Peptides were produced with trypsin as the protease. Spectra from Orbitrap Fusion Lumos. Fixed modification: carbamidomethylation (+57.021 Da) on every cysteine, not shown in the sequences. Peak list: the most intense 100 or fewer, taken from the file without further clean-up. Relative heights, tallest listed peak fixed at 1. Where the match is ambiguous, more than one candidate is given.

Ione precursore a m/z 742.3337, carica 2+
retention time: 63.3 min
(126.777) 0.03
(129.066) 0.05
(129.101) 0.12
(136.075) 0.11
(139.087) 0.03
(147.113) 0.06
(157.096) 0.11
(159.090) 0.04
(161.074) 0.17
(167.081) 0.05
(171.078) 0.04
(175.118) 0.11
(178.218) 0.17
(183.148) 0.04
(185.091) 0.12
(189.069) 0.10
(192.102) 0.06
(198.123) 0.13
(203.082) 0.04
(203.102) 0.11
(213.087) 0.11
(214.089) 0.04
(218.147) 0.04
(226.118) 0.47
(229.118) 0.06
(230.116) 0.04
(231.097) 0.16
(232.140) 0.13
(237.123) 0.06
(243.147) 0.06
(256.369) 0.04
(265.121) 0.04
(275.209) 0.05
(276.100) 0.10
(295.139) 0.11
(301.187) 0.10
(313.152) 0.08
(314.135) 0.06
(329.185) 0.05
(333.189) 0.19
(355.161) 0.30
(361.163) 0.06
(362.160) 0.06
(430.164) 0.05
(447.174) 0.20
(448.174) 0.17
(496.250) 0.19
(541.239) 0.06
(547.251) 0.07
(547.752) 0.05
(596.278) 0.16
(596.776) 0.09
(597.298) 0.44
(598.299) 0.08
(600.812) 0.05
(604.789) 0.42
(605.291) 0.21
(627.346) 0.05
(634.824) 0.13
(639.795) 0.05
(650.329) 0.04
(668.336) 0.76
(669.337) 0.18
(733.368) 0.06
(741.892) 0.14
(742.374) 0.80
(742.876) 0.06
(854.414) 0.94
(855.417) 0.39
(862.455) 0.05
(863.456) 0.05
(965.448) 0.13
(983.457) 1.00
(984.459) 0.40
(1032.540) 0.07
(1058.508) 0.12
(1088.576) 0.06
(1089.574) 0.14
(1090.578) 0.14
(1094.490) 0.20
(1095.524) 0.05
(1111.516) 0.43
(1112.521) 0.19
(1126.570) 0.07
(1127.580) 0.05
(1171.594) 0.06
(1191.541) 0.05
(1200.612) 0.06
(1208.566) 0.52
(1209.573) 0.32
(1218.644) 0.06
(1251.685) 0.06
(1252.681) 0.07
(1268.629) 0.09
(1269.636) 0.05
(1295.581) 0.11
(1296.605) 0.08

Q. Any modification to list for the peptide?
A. No, none to report.

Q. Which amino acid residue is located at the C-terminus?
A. Arginine (R).

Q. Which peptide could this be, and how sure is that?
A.
1. GMSPQEWATYTGR (0.99)

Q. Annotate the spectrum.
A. 983.457 y8, 854.414 y7, 668.336 y6, 1208.566 y10, 226.118 int(PQ), 597.298 y5, 1111.516 y9, 604.789 y10 2+, 984.459 y8 M+1, 855.417 y7 M+1, 1209.573 y10 M+1, 355.161 int(PQE), 605.291 y10 2+ M+1, 1094.490 y9-NH3, 333.189 y3, 1112.521 y9 M+1, 496.250 y4, 669.337 y6 M+1, 161.074 a2, 596.278 y10-NH3 2+, 232.140 y2, 198.123 int(PQ-CO), 965.448 y8-H2O, 185.091 int(SP), 157.096 int(SP-CO), 295.139 int(SPQ-H2O), 136.075 Y immonium, 175.118 y1, 189.069 b2, 276.100 b3, 596.776 y10-NH3 2+ M+1, 598.299 y5 M+1, 313.152 int(SPQ), 547.251 y9-H2O 2+, 541.239 int(PQEW), 167.081 int(SP-H2O), 1191.541 y10-NH3, 639.795 y11-NH3 2+, 547.752 y9-H2O 2+ M+1, 650.329 y6-H2O, 159.090 W immonium

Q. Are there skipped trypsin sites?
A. No, none.

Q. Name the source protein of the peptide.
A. Ankyrin repeat domain-containing protein 33B (ANKRD33B, A6NCL7), residues 224 to 236.

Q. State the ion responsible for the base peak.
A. Ion y8 is the peak at m/z 983.457: the last 8 residues (EWATYTGR), charge 1+.